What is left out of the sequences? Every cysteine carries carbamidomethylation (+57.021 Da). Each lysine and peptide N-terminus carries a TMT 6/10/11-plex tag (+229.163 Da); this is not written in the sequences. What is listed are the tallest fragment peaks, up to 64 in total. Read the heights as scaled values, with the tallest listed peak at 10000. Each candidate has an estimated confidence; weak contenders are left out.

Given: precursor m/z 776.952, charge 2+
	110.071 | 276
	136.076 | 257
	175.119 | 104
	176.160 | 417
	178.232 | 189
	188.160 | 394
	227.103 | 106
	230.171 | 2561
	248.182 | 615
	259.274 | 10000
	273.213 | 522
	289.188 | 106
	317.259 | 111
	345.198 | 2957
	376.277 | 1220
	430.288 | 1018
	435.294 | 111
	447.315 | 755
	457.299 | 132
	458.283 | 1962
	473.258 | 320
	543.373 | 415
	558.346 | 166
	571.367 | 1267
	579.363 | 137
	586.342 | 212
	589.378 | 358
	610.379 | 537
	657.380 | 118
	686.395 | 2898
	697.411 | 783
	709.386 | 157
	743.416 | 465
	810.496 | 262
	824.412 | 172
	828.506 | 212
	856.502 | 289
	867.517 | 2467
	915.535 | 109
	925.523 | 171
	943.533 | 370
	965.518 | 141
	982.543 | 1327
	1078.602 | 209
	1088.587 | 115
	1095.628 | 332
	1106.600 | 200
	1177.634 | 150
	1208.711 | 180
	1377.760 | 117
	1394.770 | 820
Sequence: DLLN(deam)GLSYAK, probability 0.99
Modifications: deamidation on N4
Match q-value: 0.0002
Taxon: Bacillus subtilis
Neutral mass: 1551.889 Da
Stretches of unproven order: none
Fragment ions:
376.277 y1
447.315 y2
610.379 y3
697.411 y4
810.496 y5
867.517 y6
982.543 y7
1095.628 y8
1208.711 y9
345.198 b1
458.283 b2
571.367 b3
686.395 b4
743.416 b5
856.502 b6
943.533 b7
1106.600 b8
1177.634 b9
965.518 y7-NH3
1078.602 y8-NH3
925.523 b7-H2O
1088.587 b8-H2O
430.288 a2
543.373 a3
828.506 a6
915.535 a7
136.076 imm. Y
230.171 tag ion

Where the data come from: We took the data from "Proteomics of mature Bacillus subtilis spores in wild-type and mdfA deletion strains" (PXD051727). Origin (species): Bacillus subtilis PY79. Sample details: strain: PY79; material: mature spores; extract: high pH reversed-phase peptide fraction; fraction: 4. The proteins underwent trypsin digestion. Run on Orbitrap Fusion.